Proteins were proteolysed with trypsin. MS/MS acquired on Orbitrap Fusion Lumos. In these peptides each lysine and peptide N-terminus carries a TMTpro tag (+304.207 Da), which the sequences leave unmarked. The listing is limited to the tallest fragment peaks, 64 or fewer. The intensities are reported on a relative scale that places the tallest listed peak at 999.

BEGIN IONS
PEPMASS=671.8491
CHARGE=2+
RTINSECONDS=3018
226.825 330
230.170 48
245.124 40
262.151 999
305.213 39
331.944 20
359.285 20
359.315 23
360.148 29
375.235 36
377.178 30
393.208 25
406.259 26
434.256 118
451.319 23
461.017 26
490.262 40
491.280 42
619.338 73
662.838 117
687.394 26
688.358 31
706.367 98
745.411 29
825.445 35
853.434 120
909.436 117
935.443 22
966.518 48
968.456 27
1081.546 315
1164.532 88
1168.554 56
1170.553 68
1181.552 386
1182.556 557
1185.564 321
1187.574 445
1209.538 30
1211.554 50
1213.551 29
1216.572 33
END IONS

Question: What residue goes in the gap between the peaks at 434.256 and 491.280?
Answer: The step is 57.024; glycine (G) has residue mass 57.021 and matches it.

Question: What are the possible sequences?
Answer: EGQSFLDSR
Confidence in the match: 99%

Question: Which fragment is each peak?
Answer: 245.124 [y2-NH3], 262.151 [y2], 305.213 [intact tag], 360.148 [y3-NH3], 377.178 [y3], 406.259 [a1], 434.256 [b1], 490.262 [y4], 491.280 [b2], 619.338 [b3], 662.838 [parent-H2O^2+], 688.358 [b4-H2O], 706.367 [b4], 825.445 [a5], 853.434 [b5], 909.436 [y8], 966.518 [b6], 1081.546 [b7]

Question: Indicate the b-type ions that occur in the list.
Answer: b1, b2, b3, b4, b5, b6 and b7.